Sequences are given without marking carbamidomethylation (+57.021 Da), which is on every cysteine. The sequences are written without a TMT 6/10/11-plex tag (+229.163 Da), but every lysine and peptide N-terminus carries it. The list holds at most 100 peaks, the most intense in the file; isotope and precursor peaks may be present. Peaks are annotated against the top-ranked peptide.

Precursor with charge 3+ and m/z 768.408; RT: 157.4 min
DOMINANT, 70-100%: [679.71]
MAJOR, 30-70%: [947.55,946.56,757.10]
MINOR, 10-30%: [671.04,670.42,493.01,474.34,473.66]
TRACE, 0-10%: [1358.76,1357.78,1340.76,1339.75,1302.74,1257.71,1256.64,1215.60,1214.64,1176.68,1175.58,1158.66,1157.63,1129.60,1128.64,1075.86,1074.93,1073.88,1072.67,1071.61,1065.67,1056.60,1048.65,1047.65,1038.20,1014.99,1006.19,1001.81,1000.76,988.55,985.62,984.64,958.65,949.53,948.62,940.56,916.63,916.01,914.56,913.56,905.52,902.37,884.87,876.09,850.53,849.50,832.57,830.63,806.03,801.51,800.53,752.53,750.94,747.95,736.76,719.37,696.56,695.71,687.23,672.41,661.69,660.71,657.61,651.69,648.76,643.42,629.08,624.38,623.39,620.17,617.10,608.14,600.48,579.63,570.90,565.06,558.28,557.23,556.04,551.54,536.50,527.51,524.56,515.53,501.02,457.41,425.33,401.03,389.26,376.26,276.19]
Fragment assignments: 473.66 -> y8(2+); 493.01 -> b7(2+); 524.56 -> y9(2+); 623.39 -> y5; 624.38 -> y5 M+1; 629.08 -> b10(2+); 670.42 -> b11-H2O(2+); 679.71 -> b11(2+); 800.53 -> b5; 801.51 -> b5 M+1; 849.50 -> y7; 850.53 -> y7 M+1; 913.56 -> b6; 946.56 -> y8; 984.64 -> b7; 985.62 -> b7 M+1; 1047.65 -> y9; 1071.61 -> b8; 1128.64 -> b9; 1129.60 -> b9 M+1; 1256.64 -> b10; 1357.78 -> b11
Possible sequences:
1. EQLAELASGQTPPESFLTR [confident]
Formula: C98[13C]4H164N25[15N]O34 | Bond coverage: 9 of 18 | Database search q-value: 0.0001 | Protein's organism: Homo sapiens | Neutral mass: 2302.202 Da | Order taken from the database: E1-E5, P13-E14, S15-R19

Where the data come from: The material is from Homo sapiens. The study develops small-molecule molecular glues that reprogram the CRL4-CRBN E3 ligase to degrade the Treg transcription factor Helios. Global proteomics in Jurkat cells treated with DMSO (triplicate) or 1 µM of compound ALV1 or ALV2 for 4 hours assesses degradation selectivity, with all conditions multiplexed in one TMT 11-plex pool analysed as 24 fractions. Sample details: run type: fraction series; strain: Jurkat; material: cells; health: T-cell acute lymphoblastic leukemia cell line; time: 4 hours; tmt channels: vehicle (DMSO) x3, ALV1 1 µM, ALV2 1 µM; fraction: 8. enzyme=trypsin. Fragmentation by CID; spectra measured on Orbitrap Fusion Lumos. Fragment masses are of low resolution, good to about 0.5 m/z.